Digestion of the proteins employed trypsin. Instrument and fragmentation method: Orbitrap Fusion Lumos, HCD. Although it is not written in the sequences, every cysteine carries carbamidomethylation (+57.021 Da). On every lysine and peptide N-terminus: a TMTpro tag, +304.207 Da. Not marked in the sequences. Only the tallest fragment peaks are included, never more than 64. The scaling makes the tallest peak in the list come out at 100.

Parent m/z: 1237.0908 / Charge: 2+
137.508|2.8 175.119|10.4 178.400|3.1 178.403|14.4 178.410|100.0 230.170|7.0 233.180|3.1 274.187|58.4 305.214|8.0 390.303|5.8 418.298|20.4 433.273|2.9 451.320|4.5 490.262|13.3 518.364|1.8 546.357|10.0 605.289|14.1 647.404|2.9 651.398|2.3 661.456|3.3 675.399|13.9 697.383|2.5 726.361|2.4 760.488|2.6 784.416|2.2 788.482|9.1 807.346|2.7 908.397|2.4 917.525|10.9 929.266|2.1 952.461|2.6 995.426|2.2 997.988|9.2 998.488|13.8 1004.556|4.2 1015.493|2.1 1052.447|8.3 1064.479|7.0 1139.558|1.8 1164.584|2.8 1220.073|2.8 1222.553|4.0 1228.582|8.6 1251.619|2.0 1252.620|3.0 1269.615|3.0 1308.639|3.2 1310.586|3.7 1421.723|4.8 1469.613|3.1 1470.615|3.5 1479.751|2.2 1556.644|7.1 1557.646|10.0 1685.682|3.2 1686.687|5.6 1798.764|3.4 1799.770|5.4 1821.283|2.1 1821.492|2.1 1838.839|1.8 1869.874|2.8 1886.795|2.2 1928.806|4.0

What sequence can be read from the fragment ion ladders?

With a charge of 2+, the precursor at m/z 1237.0908 amounts to 2472.167 Da as a neutral molecule.

Beginning at water plus a proton (19.018), read the y ions from the C-terminus:
y1 175.119: +156.101 = R
y2 274.187: +99.068 = V
y4 490.262: +216.075 = a gap that fits D + T, or E + S (order open)
y5 605.289: +115.027 = D
y7 807.346: +202.057 = a gap that fits D + S (order open)
y8 908.397: +101.051 = T
y9 995.426: +87.029 = S
y10 1052.447: +57.021 = G
y12 1222.553: +170.106 = a gap that fits A + V, or G + L/I (order open)
y14 1469.613: +247.060 = a gap that fits C(+57.02) + S (order open)
y15 1556.644: +87.031 = S
y16 1685.682: +129.038 = E
y17 1798.764: +113.082 = L/I
End of the y ladder to MH+: 674.41 = unidentified residues

The b series is read from the N-terminus and starts from a proton (1.007):
b1 418.298: +417.291 = L/I with the terminal +304.21
b2 546.357: +128.059 = Q
b3 675.399: +129.042 = E
b4 788.482: +113.083 = L/I
b5 917.525: +129.043 = E
b6 1004.556: +87.031 = S
b7 1164.584: +160.028 = C(+57.02)
b8 1251.619: +87.035 = S
b9 1308.639: +57.020 = G
b10 1421.723: +113.084 = L/I

Partial sequence: LQELESCSGLGST[gap 202.057]D[gap 216.075]VR. Any L could be I.

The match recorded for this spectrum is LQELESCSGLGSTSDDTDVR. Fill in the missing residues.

SD weighs 202.059, for the gap of 202.057.
TD weighs 216.075, for the gap of 216.075.
The peptide's calculated mass is 2472.161 Da.

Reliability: 99%
Matched peaks:
175.12	y1
274.19	y2
490.26	y4
605.29	y5
807.35	y7
908.40	y8
995.43	y9
1052.45	y10
1222.55	y12
1469.61	y14
1556.64	y15
1685.68	y16
1798.76	y17
418.30	b1
546.36	b2
675.40	b3
788.48	b4
917.53	b5
1004.56	b6
1164.58	b7
1251.62	b8
1308.64	b9
1421.72	b10
390.30	a1
518.36	a2
647.40	a3
760.49	a4
1228.58	precursor-NH3++
305.21	cleaved tag
1252.62	b8 13C
1470.62	y14 13C
1557.65	y15 13C
1686.69	y16 13C
1799.77	y17 13C